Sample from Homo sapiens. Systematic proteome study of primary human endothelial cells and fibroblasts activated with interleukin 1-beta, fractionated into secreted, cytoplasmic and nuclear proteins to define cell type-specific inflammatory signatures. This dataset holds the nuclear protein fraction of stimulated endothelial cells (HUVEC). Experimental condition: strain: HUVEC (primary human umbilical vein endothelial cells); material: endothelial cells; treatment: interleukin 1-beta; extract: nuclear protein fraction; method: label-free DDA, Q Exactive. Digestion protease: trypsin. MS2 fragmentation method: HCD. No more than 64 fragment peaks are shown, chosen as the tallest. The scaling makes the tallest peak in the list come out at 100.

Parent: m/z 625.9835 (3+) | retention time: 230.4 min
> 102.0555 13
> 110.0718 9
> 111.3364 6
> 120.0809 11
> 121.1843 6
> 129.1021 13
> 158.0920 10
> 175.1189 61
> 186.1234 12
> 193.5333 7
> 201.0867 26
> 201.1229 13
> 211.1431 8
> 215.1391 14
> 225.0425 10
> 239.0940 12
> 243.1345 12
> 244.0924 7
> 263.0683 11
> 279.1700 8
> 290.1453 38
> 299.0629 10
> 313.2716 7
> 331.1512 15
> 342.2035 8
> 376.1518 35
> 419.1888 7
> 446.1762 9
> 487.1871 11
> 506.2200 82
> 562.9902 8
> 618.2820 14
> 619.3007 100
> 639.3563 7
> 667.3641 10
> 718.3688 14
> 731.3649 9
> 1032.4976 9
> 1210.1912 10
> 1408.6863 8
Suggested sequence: LELM(ox)DIIAENVLSEDR - secure
PTMs: oxidation on M4 | Explained intensity: 72% | Protein match: Vacuolar protein sorting-associated protein 33A (VPS33A, Q96AX1) | Protein positions: 87-102 | Organism: Homo sapiens | Observed mass: 1874.929 Da
Fragment assignments:
102.06 immonium E
158.09 y1-NH3
175.12 y1
201.09 internal AE
201.12 internal LS
215.14 a2
243.13 b2
244.09 internal EN
263.07 internal M(ox)D
290.15 y2
342.20 internal DII
376.15 internal LM(ox)D
419.19 y3
506.22 y4
618.28 b5
619.30 y5
667.36 b6-CH4SO
718.37 y6
731.36 b6
1032.50 y9